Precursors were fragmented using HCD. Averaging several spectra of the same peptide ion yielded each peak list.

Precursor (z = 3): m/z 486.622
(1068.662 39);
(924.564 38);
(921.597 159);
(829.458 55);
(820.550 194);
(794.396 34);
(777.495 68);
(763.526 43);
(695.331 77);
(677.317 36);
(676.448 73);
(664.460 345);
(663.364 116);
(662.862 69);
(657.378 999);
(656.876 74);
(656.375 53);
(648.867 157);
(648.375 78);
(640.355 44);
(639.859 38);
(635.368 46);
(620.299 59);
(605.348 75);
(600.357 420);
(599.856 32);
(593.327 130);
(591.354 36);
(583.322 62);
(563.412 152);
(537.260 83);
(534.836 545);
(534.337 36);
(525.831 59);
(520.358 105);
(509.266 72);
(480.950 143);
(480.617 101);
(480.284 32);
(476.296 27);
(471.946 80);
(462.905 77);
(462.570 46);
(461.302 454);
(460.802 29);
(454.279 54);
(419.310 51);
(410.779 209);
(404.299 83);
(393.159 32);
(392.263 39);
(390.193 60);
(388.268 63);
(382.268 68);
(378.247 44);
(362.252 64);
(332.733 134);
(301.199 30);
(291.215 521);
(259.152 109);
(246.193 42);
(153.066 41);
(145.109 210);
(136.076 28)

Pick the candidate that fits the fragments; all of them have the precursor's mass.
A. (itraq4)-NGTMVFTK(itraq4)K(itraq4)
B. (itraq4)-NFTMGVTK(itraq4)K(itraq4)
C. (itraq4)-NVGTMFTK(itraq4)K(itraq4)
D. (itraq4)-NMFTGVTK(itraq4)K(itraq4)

D, sequence (itraq4)-NMFTGVTK(itraq4)K(itraq4).

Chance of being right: 99%
Assigned peaks:
145.109: tag ion
259.152: b1
291.215: y1
332.733: y3^2
382.268: y4^2
390.193: b2
410.779: y5^2
461.302: y6^2
480.617: p-H2O^3
480.950: p-NH3^3
509.266: a3
525.831: y7-H2O^2
534.836: y7^2
537.260: b3
563.412: y2
591.354: y8-H2O^2
600.357: y8^2
620.299: b4-H2O
664.460: y3
677.317: b5-H2O
695.331: b5
763.526: y4
794.396: b6
820.550: y5
921.597: y6
1068.662: y7